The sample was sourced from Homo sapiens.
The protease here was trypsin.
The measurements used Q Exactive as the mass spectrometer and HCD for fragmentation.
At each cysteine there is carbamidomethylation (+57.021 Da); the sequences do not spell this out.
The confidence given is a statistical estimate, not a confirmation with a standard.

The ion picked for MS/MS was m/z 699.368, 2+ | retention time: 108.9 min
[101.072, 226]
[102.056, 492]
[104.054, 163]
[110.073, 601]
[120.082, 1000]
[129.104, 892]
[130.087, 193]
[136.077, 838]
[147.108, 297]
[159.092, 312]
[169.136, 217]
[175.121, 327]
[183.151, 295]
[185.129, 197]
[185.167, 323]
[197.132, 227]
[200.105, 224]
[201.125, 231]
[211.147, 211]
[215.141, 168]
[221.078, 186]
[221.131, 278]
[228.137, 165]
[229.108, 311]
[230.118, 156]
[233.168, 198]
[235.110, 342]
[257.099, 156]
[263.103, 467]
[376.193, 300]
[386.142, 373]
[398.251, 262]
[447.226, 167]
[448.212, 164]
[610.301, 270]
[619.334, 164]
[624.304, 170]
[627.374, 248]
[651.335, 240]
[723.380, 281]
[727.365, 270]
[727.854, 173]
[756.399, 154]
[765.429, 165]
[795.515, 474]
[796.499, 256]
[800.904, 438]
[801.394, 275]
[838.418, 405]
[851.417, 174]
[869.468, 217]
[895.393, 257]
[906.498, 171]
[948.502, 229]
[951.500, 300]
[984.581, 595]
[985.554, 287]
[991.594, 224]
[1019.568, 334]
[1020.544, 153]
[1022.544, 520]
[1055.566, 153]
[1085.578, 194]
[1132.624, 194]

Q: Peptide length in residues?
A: 13 residues.

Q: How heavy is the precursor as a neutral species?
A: 1396.721 Da, where the mass equals 2 times (m/z − 1.00728).

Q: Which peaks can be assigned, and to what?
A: y1 +R 175.121 | y6 610.301 | y7 +L 723.380 | y8 +D 838.418 | y9 +L 951.500 | y10 +A 1022.544 | b2 +DF 263.103 | b3 +I 376.193 | b4 +A 447.226 | a2 235.110 | LGG internal 228.137 | imm(F) 120.082

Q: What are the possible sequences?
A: DFIALDLGGSSFR, probability 0.99

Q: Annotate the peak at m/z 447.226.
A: Ion: b4. m/z: 447.226. Corresponds to the first 4 residues (DFIA), charge 1+.